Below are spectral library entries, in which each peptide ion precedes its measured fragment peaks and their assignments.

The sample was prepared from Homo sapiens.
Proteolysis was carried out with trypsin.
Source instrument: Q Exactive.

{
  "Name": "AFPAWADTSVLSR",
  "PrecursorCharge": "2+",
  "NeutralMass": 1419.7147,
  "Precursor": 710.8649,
  "mz_array": [141.102, 159.092, 169.097, 191.118, 312.156, 316.166, 355.176, 409.247, 426.214, 540.339, 561.339, 601.812, 662.383, 777.411, 791.375, 848.446, 977.453, 1034.528, 1105.564, 1202.618],
  "intensity_array": [1, 2, 2, 2, 1, 1, 4, 1, 4, 47, 4, 4, 21, 36, 5, 64, 17, 100, 46, 39],
  "label": ["int. PA-CO", "imm W", "int. PA", "a_2", "", "b_3", "int. PAW", "", "int. PAWA", "", "y_5", "y_11^2", "y_6", "y_7", "", "y_8", "", "y_9", "y_10", "y_11"]
}
Confidence: very strong, 99%